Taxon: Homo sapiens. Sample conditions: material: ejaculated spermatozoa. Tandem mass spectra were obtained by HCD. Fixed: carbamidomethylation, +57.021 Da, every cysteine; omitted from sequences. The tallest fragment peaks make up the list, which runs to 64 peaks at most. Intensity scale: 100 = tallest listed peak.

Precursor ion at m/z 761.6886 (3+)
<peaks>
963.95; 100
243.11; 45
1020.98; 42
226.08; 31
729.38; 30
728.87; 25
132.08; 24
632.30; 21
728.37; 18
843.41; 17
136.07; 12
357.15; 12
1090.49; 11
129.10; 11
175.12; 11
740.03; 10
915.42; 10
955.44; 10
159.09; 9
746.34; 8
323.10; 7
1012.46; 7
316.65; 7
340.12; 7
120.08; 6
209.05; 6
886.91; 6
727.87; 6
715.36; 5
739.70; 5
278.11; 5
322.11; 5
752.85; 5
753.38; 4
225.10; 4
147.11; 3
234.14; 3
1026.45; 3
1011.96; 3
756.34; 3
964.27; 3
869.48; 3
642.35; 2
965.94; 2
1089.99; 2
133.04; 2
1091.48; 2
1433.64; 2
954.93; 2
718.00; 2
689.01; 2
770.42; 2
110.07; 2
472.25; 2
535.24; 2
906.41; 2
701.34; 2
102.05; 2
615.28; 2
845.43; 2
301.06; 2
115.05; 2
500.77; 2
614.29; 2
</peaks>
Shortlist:
  NQNPGSPRPGSTGTWNPGSSER | very likely, 90%
Calculated mass: 2282.0424 Da; Precursor mass error: +0.7 ppm; Protein's organism: Homo sapiens; Measured neutral mass: 2282.044 Da; Order taken from the database: N1-Q2, P7-T12, G13-W15, G18-E21
Peak labels:
175.12: y1
535.24: y5
632.30: y6
316.65: y6++
746.34: y7
1090.49: y10
843.41: y16++
886.91: y17++
915.42: y18++
963.95: y19++
1020.98: y20++
243.11: b2
357.15: b3
614.29: y6-H2O
615.28: y6-NH3
906.41: y18-H2O++
954.93: y19-H2O++
955.44: y19-NH3++
1011.96: y20-H2O++
1012.46: y20-NH3++
225.10: b2-H2O
226.08: b2-NH3
340.12: b3-NH3
102.05: Imm-E
159.09: Imm-W